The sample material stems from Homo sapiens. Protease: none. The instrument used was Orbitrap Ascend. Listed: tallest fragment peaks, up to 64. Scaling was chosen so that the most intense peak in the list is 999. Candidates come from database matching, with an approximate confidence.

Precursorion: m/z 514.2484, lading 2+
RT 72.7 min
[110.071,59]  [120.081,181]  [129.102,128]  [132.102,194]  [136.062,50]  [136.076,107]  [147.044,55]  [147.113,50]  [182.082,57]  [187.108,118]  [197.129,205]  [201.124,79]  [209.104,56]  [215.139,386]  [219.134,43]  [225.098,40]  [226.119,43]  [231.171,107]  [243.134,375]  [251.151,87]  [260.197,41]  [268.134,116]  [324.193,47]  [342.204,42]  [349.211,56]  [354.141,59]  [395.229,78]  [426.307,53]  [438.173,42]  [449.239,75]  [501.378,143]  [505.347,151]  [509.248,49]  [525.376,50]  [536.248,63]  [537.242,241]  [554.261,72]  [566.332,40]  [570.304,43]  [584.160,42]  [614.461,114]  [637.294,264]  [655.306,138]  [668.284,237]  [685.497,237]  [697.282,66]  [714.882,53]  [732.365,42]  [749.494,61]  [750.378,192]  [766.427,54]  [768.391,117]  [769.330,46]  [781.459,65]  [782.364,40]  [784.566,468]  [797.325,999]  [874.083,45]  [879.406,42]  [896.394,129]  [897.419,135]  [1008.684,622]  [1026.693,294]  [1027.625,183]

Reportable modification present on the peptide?
Negative.

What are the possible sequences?
AHNDVMEVL
Estimated confidence: 99%

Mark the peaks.
110.071 imm. H, 132.102 y1, 209.104 b2, 231.171 y2, 342.204 y3-18, 438.173 b4, 509.248 a5, 537.242 b5, 668.284 b6, 769.330 a7, 797.325 b7, 896.394 b8
Probably mixed in: SHETVTIEL (2+), giving 225.098 b2, 354.141 b3, 554.261 b5, 655.306 b6, 768.391 b7